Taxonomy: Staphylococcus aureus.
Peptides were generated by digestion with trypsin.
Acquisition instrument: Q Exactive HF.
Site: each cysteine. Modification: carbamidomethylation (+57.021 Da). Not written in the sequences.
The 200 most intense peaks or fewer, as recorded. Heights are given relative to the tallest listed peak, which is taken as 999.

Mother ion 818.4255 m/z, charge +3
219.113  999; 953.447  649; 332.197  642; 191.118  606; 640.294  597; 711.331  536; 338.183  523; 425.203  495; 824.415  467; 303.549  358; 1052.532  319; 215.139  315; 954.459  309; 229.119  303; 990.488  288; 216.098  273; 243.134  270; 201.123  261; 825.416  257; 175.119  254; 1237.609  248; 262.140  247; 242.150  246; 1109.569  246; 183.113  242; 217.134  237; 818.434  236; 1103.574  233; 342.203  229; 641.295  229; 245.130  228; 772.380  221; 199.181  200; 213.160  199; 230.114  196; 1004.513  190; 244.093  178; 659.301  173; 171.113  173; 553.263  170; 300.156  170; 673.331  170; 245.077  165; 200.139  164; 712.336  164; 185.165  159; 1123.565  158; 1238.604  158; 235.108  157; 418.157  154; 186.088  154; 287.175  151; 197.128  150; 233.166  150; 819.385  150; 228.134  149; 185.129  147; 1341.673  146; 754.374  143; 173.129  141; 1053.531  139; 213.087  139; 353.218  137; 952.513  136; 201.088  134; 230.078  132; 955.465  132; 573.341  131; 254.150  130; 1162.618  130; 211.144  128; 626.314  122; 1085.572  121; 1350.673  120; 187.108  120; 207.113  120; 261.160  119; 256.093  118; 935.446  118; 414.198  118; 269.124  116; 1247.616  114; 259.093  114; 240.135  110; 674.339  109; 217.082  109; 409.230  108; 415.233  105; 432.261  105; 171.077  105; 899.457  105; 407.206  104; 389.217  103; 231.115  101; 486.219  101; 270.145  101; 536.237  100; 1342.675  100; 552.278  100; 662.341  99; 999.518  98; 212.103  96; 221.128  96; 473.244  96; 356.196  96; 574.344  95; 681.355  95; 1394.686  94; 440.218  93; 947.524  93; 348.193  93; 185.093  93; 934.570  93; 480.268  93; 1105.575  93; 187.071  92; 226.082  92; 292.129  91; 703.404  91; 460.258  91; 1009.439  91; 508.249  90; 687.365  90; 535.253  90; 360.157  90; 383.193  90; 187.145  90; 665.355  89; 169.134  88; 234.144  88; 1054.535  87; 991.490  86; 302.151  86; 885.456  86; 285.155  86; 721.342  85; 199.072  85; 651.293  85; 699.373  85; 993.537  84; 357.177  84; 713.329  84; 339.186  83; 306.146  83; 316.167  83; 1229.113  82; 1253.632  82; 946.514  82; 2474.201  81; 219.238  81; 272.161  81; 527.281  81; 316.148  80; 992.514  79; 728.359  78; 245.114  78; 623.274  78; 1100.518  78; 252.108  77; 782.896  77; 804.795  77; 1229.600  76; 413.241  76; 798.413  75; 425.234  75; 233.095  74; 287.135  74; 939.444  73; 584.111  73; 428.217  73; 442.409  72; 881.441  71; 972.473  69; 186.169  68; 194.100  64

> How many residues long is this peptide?
Length: 24 residues.

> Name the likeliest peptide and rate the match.
1) AFLLGAGGSTDLINAVELASQYDK (99%)

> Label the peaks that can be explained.
y2 at 262.140; y3 at 425.203; y4 at 553.263; y5 at 640.294; y6 at 711.331; y7 at 824.415; y9 at 1052.532; y10 at 1123.565; y11 at 1237.609; b2 at 219.113; b3 at 332.197; b6 at 573.341; b11 at 990.488; b12 at 1103.574; y2-17 at 245.114; y4-18 at 535.253; y4-17 at 536.237; y5-17 at 623.274; y8-18 at 935.446; y22-17^2 at 1109.569; b11-18 at 972.473; b12-18 at 1085.572; a2 at 191.118; int GAG at 186.088; int LGA at 242.150; int LAS-18 at 254.150; int ASQ-18 at 269.124; int LAS at 272.161; int NAV at 285.155; int ASQ at 287.135; int AVE at 300.156; int DLI at 342.203; int AVEL at 413.241; int NAVE at 414.198; b6 iso1 at 574.344; y5 iso1 at 641.295; y6 iso1 at 712.336; y7 iso1 at 825.416; b11 iso1 at 991.490; y9 iso1 at 1053.531; y9 iso2 at 1054.535; y11 iso1 at 1238.604

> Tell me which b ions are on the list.
b2, b3, b6, b11 and b12.

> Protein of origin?
Protein DltD (dltD, A0A6G4N437), residues 93 to 116 (other genes whose proteins hold it: 2).